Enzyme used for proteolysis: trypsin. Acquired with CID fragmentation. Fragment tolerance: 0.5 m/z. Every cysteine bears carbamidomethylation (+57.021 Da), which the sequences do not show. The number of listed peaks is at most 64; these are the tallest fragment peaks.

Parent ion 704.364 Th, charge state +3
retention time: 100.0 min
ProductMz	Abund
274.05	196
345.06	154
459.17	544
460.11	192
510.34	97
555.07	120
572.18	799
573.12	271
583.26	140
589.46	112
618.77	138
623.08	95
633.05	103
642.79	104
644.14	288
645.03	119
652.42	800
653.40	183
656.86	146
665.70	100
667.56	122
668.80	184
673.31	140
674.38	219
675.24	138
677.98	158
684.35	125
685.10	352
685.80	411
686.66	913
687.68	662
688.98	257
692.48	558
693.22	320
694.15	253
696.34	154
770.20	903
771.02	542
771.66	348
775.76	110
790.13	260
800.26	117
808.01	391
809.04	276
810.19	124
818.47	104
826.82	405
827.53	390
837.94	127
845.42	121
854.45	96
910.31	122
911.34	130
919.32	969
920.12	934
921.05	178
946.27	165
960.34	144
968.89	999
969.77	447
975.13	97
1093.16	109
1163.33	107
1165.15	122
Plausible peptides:
1. EGGCGTFVPLFFNLINAVR, 0.99
Modifications: only the fixed ones | Elemental formula: C97H147N25O26S | Share of listed intensity explained: 43% | Bonds covered: 11 of 18
Ions assigned:
  274.05 y2
  345.06 y3
  459.17 y4
  572.18 y5
  685.10 y6
  946.27 y8
  652.42 y11++
  775.76 y13++
  854.45 y15++
  808.01 b8
  583.26 b11++
  656.86 b12++
  770.20 b14++
  826.82 b15++
  919.32 b17++
  968.89 b18++
  790.13 b8-H2O
  910.31 b17-H2O++
  460.11 y4 iso1
  573.12 y5 iso1